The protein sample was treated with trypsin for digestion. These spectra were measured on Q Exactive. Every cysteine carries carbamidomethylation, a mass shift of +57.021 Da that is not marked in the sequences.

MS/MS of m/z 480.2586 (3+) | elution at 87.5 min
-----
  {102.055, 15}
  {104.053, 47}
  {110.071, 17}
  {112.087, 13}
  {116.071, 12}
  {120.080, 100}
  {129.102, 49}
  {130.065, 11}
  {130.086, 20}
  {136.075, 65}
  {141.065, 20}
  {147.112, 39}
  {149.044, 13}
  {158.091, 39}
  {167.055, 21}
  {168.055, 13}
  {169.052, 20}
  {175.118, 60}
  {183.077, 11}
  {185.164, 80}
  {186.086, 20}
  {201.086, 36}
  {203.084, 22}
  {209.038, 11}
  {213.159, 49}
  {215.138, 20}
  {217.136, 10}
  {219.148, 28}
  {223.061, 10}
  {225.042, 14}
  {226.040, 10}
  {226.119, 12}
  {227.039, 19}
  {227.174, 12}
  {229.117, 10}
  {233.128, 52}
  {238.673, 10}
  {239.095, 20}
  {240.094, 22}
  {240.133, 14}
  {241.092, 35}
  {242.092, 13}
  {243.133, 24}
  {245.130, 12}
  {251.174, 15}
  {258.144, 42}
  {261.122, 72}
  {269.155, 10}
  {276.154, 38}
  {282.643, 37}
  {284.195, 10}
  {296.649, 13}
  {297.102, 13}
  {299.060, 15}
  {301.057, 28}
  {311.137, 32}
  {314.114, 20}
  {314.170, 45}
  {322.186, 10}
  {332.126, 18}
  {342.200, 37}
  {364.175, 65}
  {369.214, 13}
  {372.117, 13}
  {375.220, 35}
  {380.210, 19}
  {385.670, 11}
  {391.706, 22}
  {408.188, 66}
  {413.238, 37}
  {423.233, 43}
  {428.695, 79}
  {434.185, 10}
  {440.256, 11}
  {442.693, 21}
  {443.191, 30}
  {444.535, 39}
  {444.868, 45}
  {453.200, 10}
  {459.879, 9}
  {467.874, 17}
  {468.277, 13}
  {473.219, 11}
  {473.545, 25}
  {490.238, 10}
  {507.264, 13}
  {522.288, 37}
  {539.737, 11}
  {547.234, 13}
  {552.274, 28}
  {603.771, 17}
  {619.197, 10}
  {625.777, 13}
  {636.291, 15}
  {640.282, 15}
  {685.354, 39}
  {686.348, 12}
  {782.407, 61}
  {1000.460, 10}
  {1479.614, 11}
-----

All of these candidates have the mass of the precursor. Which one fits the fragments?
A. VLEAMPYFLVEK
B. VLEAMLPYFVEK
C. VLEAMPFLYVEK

B = VLEAMLPYFVEK. Matched ions (b and y): 6 for A, 10 for B and 6 for C.

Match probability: 0.99
Marked peaks: 102.055: imm. E, 104.053: imm. M, 120.080: imm. F, 129.102: y1-H2O, 130.086: y1-NH3, 136.075: imm. Y, 147.112: y1, 185.164: a2, 213.159: b2, 258.144: y2-H2O, 276.154: y2, 314.114: internal EAM-H2O, 314.170: internal LEA, 332.126: internal EAM, 342.200: b3, 375.220: y3, 391.706: y6(2+), 408.188: internal PYF, 413.238: b4, 522.288: y4, 685.354: y5, 782.407: y6